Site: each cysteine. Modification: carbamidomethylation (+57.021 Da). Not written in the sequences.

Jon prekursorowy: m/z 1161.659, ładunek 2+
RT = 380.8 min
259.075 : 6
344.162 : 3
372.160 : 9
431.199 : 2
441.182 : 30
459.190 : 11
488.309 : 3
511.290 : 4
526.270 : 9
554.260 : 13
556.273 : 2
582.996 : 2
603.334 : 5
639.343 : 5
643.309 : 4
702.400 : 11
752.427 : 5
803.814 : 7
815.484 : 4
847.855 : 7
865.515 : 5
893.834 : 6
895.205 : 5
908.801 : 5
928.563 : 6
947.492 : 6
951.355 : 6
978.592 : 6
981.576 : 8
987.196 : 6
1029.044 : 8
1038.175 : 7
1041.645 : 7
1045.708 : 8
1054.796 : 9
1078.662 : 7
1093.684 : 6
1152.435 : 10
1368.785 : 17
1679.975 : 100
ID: [Gln->pyro-Glu]-QM[Oxidation]LSIAPTLAQQLLLVDEVLK (confidence 99%)
Modified residues: cyclisation to pyroglutamate on the N-terminus and oxidation on M2
Elemental formula: C105H180N24O32S
Calculated mass: 2321.2916 Da
Explained intensity: 61%
Cleavages seen: 11 of 20
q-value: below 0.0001
From protein: Putative TCP-1 chaperonin (BN1205_009820, B9PVE9)
Residues: 508-528
Species: Toxoplasma gondii
Interpreted peaks: {"y4": 488.309, "y5": 603.334, "y6": 702.400, "y7": 815.484, "y8": 928.563, "y9": 1041.645, "y12": 1368.785, "y15": 1679.975, "b2": 259.075, "b3": 372.160, "b4": 459.190, "b6": 643.309, "b4-H2O": 441.182, "b5-H2O": 554.260, "a3": 344.162, "int(PTLAQQ)": 639.343}

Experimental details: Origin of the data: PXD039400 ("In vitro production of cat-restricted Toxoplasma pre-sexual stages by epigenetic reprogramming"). Species in the dataset: Homo sapiens and Toxoplasma gondii RH. The sample: strain: RH AP2XII-1 mAID / AP2XI-2 mAID; material: infected human foreskin fibroblast cells; genotype: AP2XII-1 and AP2XI-2 conditional double knockdown (auxin-inducible degron); treatment: indole-3-acetic acid (AP2 depletion); time: 48 h; medium: DMEM with 10% fetal bovine serum. Proteolysis was carried out with trypsin. The data come from Q Exactive HF.